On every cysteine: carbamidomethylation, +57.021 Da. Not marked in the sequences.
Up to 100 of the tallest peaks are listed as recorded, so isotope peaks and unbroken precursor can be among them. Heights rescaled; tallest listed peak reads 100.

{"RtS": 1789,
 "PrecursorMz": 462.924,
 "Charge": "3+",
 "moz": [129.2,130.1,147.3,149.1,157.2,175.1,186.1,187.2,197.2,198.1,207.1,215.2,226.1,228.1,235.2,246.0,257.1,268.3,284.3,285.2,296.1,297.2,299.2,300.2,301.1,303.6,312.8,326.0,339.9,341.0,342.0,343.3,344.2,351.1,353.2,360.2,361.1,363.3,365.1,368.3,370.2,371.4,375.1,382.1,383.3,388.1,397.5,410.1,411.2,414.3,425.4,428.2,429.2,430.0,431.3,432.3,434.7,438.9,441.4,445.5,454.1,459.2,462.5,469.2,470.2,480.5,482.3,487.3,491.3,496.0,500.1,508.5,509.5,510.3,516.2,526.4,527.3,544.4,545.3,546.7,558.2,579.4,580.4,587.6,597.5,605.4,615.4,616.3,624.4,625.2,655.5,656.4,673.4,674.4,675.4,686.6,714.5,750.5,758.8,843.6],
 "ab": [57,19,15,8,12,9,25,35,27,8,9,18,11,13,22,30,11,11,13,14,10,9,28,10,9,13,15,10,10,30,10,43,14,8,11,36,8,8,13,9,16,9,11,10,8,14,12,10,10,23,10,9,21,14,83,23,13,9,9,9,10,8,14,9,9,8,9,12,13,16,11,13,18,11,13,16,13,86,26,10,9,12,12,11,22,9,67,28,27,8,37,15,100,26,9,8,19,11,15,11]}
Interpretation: VKADGSGVELANVK [almost certain, 99%]
Molecular formula: C59H103N17O21
Intensity explained: 37%
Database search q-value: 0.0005
Fragment ions: 360.2: y3 | 431.3: y4 | 544.4: y5 | 673.4: y6 | 487.3: y10²⁺ | 299.2: b3 | 414.3: b4 | 558.2: b6 | 615.4: b7 | 714.5: b8 | 129.2: y1-H2O | 526.4: y5-H2O | 228.1: b2 or y2-H2O | 361.1: y3 isotope | 432.3: y4 isotope | 545.3: y5 isotope | 616.3: b7 isotope | 674.4: y6 isotope

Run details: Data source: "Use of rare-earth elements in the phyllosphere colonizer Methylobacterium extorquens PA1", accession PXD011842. organism=Methylorubrum extorquens PA1. Peptides were produced with trypsin as the protease. Instrument: Orbitrap Fusion; fragmentation: HCD. Fragment tolerance: 0.5 m/z.